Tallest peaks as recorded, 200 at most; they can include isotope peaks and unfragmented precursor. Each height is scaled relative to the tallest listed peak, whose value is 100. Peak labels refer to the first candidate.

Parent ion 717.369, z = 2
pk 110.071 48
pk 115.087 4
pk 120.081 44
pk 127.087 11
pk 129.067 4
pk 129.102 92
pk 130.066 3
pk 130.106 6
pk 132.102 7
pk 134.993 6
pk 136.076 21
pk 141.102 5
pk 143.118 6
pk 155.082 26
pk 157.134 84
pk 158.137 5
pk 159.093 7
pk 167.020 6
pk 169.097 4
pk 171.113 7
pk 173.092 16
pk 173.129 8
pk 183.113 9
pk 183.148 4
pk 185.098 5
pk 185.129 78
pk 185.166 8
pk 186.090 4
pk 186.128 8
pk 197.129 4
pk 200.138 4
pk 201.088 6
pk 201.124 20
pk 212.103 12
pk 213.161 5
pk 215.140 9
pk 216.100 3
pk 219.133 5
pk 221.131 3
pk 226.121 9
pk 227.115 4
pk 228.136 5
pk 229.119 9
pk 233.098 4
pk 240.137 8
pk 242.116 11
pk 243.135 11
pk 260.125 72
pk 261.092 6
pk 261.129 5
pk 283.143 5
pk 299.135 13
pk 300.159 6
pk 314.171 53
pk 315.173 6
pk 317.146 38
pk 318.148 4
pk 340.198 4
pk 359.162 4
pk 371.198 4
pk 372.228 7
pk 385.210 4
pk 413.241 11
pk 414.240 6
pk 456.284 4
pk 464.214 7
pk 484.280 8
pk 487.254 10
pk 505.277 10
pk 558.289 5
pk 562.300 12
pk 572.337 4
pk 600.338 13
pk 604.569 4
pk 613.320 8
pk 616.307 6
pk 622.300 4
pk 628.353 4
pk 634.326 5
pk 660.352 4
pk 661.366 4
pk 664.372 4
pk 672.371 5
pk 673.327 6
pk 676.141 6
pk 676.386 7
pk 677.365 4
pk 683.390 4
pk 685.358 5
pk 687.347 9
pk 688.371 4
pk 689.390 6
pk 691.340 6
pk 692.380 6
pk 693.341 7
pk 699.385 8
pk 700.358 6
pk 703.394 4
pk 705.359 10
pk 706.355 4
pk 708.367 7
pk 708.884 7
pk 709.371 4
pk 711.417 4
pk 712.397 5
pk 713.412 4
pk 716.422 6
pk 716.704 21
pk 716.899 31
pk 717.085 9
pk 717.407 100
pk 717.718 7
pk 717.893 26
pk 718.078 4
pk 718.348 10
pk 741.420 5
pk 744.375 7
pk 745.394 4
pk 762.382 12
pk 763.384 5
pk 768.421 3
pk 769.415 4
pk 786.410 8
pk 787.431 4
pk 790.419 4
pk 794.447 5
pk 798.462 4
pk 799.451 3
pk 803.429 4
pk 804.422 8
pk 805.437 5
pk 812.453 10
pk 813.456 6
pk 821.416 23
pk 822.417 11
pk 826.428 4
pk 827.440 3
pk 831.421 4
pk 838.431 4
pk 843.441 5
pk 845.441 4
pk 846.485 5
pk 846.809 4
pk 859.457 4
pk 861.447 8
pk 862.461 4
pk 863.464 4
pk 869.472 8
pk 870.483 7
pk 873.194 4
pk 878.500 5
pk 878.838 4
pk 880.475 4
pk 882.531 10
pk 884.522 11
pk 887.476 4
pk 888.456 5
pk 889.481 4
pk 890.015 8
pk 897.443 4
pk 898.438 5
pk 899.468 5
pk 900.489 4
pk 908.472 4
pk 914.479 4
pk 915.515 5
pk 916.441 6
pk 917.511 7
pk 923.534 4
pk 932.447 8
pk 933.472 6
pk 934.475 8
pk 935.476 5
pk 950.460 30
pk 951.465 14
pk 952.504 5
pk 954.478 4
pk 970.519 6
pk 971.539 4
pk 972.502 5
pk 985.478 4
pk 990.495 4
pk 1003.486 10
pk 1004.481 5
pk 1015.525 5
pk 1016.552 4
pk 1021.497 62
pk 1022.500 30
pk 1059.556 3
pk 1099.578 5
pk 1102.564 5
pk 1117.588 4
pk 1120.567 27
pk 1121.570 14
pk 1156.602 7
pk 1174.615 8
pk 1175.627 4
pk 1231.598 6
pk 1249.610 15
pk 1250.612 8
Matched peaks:
m/z 157.134: a2
m/z 185.129: b2
m/z 260.125: y3
m/z 1021.497: y11
m/z 314.171: b3
m/z 120.081: F immonium
m/z 317.146: y4
m/z 950.460: y10
m/z 1022.500: y11 isotope
m/z 1120.567: y12
m/z 155.082: internal GP
m/z 821.416: y9
m/z 201.124: internal EV-CO
m/z 173.092: internal AE-CO
m/z 1249.610: y13
m/z 951.465: y10 isotope
m/z 1121.570: y12 isotope
m/z 299.135: y4-H2O
m/z 212.103: internal GPG
m/z 413.241: b4
m/z 243.135: internal LE
m/z 242.116: y3-H2O
m/z 127.087: internal GP-CO
m/z 822.417: y9 isotope
m/z 1003.486: y11-H2O
m/z 812.453: b8
m/z 229.119: internal EV
m/z 215.140: internal LE-CO
m/z 869.472: b9
m/z 613.320: b6
m/z 1250.612: y13 isotope
m/z 484.280: b5
m/z 932.447: y10-H2O
m/z 1174.615: b12
m/z 708.367: parent-H2O²⁺
m/z 464.214: y5
m/z 1156.602: b12-H2O
m/z 171.113: internal VA
m/z 870.483: b9 isotope
m/z 315.173: b3 isotope
m/z 970.519: b10
m/z 616.307: y13-H2O²⁺
m/z 201.088: internal AE
m/z 1231.598: y13-H2O
m/z 143.118: internal VA-CO
m/z 414.240: b4 isotope
m/z 813.456: b8 isotope
m/z 1102.564: y12-H2O
m/z 741.420: b7
m/z 261.129: y3 isotope
m/z 794.447: b8-H2O
m/z 1099.578: b11-H2O
m/z 158.137: a2 isotope
m/z 952.504: b10-H2O
m/z 1004.481: y11-H2O isotope
m/z 318.148: y4 isotope
m/z 456.284: a5
m/z 1117.588: b11
m/z 200.138: internal KA
m/z 1175.627: b12 isotope
m/z 129.067: internal AG
Proposed peptide: ALEVAEKAGTFGPGS 99%
Modifications: none; Chemical formula: C63H100N16O22; Share of listed intensity explained: 47%; Backbone bonds with an ion: 11 of 14; Protein match: Trafficking protein particle complex subunit 4 (TRAPPC4, Q9Y296); Residues: 205-219; Species: Homo sapiens; Measured neutral mass: 1432.723 Da

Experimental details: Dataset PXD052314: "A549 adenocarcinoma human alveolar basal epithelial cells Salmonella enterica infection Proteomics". Species listed for the study: Escherichia coli and Homo sapiens. Experimental condition: strain: A549; material: cells. No protease step here; the peptides were measured undigested. Note that the data were acquired on Orbitrap Exploris 480 with HCD fragmentation.